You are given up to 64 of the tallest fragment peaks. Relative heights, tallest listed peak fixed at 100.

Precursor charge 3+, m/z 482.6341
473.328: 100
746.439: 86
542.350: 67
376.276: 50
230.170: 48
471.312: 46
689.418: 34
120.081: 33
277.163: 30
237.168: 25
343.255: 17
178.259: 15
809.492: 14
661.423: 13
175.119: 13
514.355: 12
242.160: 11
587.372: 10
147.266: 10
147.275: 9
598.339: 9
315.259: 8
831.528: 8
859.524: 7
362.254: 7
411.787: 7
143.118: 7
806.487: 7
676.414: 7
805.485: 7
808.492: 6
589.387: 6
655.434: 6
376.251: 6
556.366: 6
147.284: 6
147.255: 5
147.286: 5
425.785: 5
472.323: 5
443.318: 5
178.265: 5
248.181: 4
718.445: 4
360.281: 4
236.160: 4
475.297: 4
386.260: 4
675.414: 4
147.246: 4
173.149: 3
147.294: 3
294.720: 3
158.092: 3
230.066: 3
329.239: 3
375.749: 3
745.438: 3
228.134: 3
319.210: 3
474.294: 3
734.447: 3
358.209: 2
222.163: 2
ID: [+229.1629]-LQAFGLNPK[+229.1629] (99%)
Mods: a TMT 6/10/11-plex tag on the N-terminus and a TMT 6/10/11-plex tag on K9 | Molecular formula: C62[13C]8H114N14[15N]2O16 | Intensity explained: 68% | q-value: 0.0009 | Residues whose order the peaks leave open: none
Assignments:
| m/z | ion |
|---|---|
| 120.081 | immonium F |
| 228.134 | LN internal |
| 230.170 | whole tag |
| 237.168 | y2(2+) |
| 315.259 | a1 |
| 343.255 | b1 |
| 376.276 | y1 |
| 443.318 | a2 |
| 471.312 | b2 |
| 473.328 | y2 |
| 514.355 | a3 |
| 542.350 | b3 |
| 587.372 | y3 |
| 661.423 | a4 |
| 689.418 | b4 |
| 718.445 | a5 |
| 746.439 | b5 |
| 831.528 | a6 |
| 859.524 | b6 |

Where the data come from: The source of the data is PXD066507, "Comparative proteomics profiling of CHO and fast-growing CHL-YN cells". Sampled organism(s): Cricetulus griseus. Sample conditions: tmt channels: CHO-K1-IgG cells, CHL-YN-IgG cells, lung tissue (triplicates); fraction: 23. The proteins underwent trypsin digestion. Precursors were fragmented using HCD; instrument: Orbitrap Fusion Lumos.